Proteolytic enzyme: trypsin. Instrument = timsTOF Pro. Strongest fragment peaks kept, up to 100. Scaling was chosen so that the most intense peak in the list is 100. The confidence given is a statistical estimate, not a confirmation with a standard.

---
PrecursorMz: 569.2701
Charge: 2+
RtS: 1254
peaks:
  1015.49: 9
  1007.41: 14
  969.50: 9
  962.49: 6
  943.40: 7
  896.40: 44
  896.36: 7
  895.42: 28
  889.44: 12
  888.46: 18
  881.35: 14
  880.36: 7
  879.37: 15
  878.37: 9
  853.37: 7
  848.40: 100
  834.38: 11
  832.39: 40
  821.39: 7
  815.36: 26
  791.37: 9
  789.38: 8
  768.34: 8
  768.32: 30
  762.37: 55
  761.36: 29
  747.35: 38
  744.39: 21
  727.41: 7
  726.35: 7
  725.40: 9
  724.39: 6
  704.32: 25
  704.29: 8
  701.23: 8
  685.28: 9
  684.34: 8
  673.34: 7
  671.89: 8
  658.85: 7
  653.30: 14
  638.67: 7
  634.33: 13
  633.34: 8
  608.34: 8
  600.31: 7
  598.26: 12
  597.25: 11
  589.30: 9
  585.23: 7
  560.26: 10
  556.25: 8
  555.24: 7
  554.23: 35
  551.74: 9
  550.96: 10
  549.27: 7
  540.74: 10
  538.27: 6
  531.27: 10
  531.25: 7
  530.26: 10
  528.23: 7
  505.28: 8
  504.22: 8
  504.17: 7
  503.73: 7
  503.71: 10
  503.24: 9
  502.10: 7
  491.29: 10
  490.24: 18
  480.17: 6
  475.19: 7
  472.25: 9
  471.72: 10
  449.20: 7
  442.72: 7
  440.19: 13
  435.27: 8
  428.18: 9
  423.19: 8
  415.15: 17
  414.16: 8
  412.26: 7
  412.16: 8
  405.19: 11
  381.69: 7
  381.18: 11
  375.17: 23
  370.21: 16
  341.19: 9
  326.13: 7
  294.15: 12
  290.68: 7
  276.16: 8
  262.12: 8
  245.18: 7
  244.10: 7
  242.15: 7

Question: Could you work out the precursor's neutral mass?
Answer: A neutral mass of 1136.526 Da follows from (m/z − 1.00728) × 2.

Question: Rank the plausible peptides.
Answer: LQQDVMEM[Oxidation]K
P(correct): 99%

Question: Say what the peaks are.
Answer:
* 242.15 = b2
* 294.15 = y2
* 370.21 = b3
* 405.19 = y3-H2O
* 423.19 = y3
* 440.19 = y7-NH3 2+
* 490.24 = y4-CH4SO
* 503.73 = y8-H2O 2+
* 504.22 = y8-NH3 2+
* 554.23 = y4
* 560.26 = precursor-H2O 2+
* 589.30 = y5-CH4SO
* 653.30 = y5
* 768.32 = y6
* 832.39 = y7-CH4SO
* 878.37 = y7-H2O
* 879.37 = y7-NH3
* 896.40 = y7
* 1007.41 = y8-NH3

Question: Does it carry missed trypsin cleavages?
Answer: The peptide contains none.